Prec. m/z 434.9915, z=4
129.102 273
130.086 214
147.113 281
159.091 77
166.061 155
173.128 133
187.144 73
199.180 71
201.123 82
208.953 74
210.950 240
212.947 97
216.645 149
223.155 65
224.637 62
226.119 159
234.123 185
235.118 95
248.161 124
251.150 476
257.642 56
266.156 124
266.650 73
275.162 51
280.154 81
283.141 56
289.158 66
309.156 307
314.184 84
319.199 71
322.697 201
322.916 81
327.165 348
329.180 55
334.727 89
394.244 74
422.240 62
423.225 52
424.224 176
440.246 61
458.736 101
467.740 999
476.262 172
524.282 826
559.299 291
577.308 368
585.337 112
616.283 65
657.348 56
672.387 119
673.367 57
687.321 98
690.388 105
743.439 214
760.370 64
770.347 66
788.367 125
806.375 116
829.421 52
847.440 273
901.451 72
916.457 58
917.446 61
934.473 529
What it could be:
- IHPQTIISGWREATK, probability 0.99
Modifications: none
Formula: C78H125N23O22
Theoretical neutral mass: 1735.9370 Da
Precursor mass error: -0.0 ppm
Matched intensity: 68%
Cleavages seen: 9 of 14
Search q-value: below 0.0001
Source protein: T-complex protein 1 subunit beta (Cct2, P80314)
Protein positions: 121-135
Taxon: Mus musculus
Neutral mass: 1735.937 Da
Stretches of unproven order: I1-H2, P3-Q4, G9-E12
Fragment ions:
467.740  y8++
524.282  y9++
934.473  y8
251.150  b2
577.308  b5
327.165  PQT internal
309.156  PQT-H2O internal
559.299  b5-H2O
147.113  y1
129.102  y1-H2O
847.440  y7
130.086  y1-NH3
424.224  y7++
476.262  b4
226.119  PQ internal
173.128  IS-CO internal
248.161  y2
672.387  b6-H2O
690.388  b6
458.736  y8-H2O++
235.118  HP internal
201.123  IS internal
280.154  b5-H2O++
159.091  imm(W)
319.199  y3
289.158  b5++
223.155  a2
917.446  y8-NH3
916.457  y8-H2O
673.367  b6-NH3

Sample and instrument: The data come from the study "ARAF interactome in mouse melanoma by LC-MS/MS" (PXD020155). The biological source of the sample is Mus musculus. Sample conditions: strain: NRAS-mutated mouse melanoma cells; material: cultured melanoma cells; medium: HAM F-12 with 10% fetal bovine serum; extract: anti-ARAF immunoprecipitation, on-bead tryptic digest. The enzyme used for digestion was trypsin. MS/MS on Q Exactive HF-X, fragmentation by HCD.